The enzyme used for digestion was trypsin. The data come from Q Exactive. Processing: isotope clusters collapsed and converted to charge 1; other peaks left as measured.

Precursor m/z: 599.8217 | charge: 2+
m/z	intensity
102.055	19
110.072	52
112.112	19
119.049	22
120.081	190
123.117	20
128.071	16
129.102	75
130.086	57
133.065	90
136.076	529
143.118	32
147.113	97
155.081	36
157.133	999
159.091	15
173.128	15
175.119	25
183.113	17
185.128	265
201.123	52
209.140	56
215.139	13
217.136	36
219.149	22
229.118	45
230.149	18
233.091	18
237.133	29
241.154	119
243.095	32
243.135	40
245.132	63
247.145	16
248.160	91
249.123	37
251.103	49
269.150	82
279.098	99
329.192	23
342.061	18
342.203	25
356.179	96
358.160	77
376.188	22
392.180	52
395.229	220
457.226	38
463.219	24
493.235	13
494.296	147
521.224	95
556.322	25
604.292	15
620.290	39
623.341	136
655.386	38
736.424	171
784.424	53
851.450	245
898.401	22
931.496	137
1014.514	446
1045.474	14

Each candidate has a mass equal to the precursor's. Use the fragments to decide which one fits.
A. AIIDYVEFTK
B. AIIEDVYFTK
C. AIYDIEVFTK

C (AIYDIEVFTK). b and y ions that find a matching peak: 6 for A, 5 for B and 10 for C.

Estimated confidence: 0.99
Peak identities:
102.055,imm E
120.081,imm F
129.102,y1-H2O
130.086,y1-NH3
136.076,imm Y
147.113,y1
157.133,a2
185.128,b2
201.123,internal-DI-CO
215.139,internal-IE-CO
219.149,internal-VF-CO
229.118,internal-DI
230.149,y2-H2O
243.135,internal-IE
247.145,internal-VF
248.160,y2
249.123,internal-FT
251.103,internal-YD-CO
279.098,internal-YD
342.203,internal-IEV
358.160,internal-DIE
376.188,internal-EVF
392.180,internal-IYD
395.229,y3
457.226,internal-DIEV
463.219,b4
494.296,y4
521.224,internal-YDIE
623.341,y5
736.424,y6
851.450,y7
1014.514,y8